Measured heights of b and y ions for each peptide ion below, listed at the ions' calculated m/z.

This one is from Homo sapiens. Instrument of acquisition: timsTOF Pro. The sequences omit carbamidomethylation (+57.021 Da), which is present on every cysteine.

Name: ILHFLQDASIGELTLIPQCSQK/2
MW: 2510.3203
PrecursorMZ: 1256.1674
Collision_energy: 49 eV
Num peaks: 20
364.234 39 b3+
511.303 27 b4+
522.234 15 y4+
624.387 29 b5+
650.293 17 y5+
747.345 100 y6+
752.445 18 b6+
860.429 16 y7+
867.472 4 b7+
938.509 8 b8+
973.514 10 y8+
1025.542 16 b9+
1138.625 11 b10+
1187.645 4 y10+
1316.688 4 y11+
1373.709 27 y12+
1437.774 8 b13+
1486.793 24 y13+
1538.821 9 b14+
1573.825 10 y14+

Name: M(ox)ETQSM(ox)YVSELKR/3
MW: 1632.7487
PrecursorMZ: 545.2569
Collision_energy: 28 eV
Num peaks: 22
277.085 21 b2+
303.214 12 y2+
366.224 10 y6++
378.133 5 b3+
416.298 4 y3+
447.756 20 y7++
506.192 9 b4+
521.273 11 y8++
545.341 11 y4+
564.790 14 y9++
593.224 19 b5+
628.819 6 y10++
632.373 100 y5+
679.343 7 y11++
731.441 16 y6+
740.259 10 b6+
743.864 14 y12++
894.504 9 y7+
903.322 7 b7+
1041.540 8 y8+
1089.423 2 b9+
1128.572 18 y9+

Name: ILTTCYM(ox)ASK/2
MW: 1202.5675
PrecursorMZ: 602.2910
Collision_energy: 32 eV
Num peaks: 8
305.182 32 y3+
328.223 64 b3+
452.217 78 y4+
615.281 69 y5+
775.311 100 y6+
876.359 34 y7+
977.407 31 y8+
1090.491 30 y9+

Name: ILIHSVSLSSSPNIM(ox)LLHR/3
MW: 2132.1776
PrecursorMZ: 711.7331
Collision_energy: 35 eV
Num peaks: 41
227.175 19 b2+
312.178 29 y2+
332.213 3 b6++
340.259 14 b3+
343.194 37 y5++
399.736 32 y6++
425.262 3 y3+
432.271 15 b8++
456.758 16 y7++
475.787 37 b9++
477.318 29 b4+
505.284 100 y8++
519.303 12 b10++
538.346 28 y4+
548.800 31 y9++
564.350 28 b5+
592.316 18 y10++
635.832 19 y11++
663.419 29 b6+
668.367 20 b13++
685.381 48 y5+
692.374 8 y12++
724.909 18 b14++
735.890 12 y13++
750.451 36 b7+
785.424 14 y14++
798.465 30 y6+
828.940 35 y15++
863.535 8 b8+
897.470 17 y16++
912.508 16 y7+
950.567 12 b9+
1009.561 44 y8+
1010.554 11 y18++
1037.599 7 b10+
1096.593 8 y9+
1124.631 12 b11+
1183.625 23 y10+
1270.657 12 y11+
1335.727 14 b13+
1448.811 18 b14+

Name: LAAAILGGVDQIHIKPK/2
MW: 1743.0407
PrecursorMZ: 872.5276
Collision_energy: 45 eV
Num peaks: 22
244.166 33 y2+
256.166 50 b3+
327.203 95 b4+
372.261 59 y3+
440.287 100 b5+
485.345 18 y4+
553.371 14 b6+
610.392 30 b7+
622.404 49 y5+
667.414 26 b8+
735.488 9 y6+
766.482 8 b9+
863.546 16 y7+
978.573 20 y8+
1009.568 15 b11+
1077.641 20 y9+
1122.652 4 b12+
1134.663 10 y10+
1191.684 27 y11+
1259.711 12 b13+
1304.769 26 y12+
1417.853 28 y13+

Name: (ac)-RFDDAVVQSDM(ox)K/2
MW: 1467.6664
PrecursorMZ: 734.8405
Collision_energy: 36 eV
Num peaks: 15
294.148 100 y2+
409.175 60 y3+
461.214 50 b3+
496.207 37 y4+
576.241 52 b4+
624.266 56 y5+
647.278 41 b5+
723.334 42 y6+
746.347 63 b6+
845.415 55 b7+
893.440 52 y8+
973.474 38 b8+
1008.467 33 y9+
1175.533 21 b10+
1322.568 23 b11+

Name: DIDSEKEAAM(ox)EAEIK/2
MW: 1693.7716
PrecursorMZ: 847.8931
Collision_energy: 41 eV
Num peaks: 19
229.118 73 b2+
260.197 61 y2+
344.145 57 b3+
389.239 11 y3+
460.277 100 y4+
560.220 37 b5+
589.319 10 y5+
688.315 27 b6+
736.355 63 y6+
807.392 37 y7+
817.357 20 b7+
878.429 21 y8+
888.395 57 b8+
959.432 23 b9+
1007.471 41 y9+
1135.566 23 y10+
1235.510 27 b11+
1264.609 10 y11+
1548.673 9 b14+